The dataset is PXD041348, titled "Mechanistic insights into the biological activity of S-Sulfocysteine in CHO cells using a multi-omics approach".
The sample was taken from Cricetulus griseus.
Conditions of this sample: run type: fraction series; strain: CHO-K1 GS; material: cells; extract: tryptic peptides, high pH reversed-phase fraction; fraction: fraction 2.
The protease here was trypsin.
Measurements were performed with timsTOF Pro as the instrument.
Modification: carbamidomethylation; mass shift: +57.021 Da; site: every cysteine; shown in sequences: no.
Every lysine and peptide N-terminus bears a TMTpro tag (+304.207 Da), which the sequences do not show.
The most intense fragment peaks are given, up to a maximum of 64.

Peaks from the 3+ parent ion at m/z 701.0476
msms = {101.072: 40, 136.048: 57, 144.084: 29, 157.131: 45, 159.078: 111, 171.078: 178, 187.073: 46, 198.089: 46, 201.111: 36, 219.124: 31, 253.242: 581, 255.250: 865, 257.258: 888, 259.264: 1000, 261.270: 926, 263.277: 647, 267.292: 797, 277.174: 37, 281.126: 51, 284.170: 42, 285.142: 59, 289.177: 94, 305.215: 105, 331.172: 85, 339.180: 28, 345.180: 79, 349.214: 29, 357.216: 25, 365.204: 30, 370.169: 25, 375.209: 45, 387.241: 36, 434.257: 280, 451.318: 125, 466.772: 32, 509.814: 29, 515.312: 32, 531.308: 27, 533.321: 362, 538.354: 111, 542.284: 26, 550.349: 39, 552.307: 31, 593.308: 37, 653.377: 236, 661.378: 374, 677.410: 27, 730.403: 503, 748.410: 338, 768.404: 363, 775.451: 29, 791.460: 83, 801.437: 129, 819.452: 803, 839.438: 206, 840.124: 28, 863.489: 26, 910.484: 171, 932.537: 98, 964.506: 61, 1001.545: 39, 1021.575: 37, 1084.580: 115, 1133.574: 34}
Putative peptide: EVQSALSTAAADDSK
ID confidence: 99%
Lower-ranked matches: none
PTMs: only the fixed ones
Elemental formula: C76[13C]14H151N19[15N]4O33
Precursor error: +0.7 ppm
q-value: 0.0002
What each peak is:
  819.452 b(5)
  730.403 b(4)-H2O
  661.378 b(3)
  768.404 y(4)
  533.321 b(2)
  748.410 b(4)
  434.257 b(1)
  653.377 y(3)
  839.438 y(5)
  910.484 y(6)
  801.437 b(5)-H2O
  451.318 y(1)
  538.354 y(2)
  305.215 tag ion
  932.537 b(6)
  791.460 a(5)
  964.506 y(7)-NH3
  101.072 immonium Q
  1001.545 b(7)-H2O
  515.312 b(2)-H2O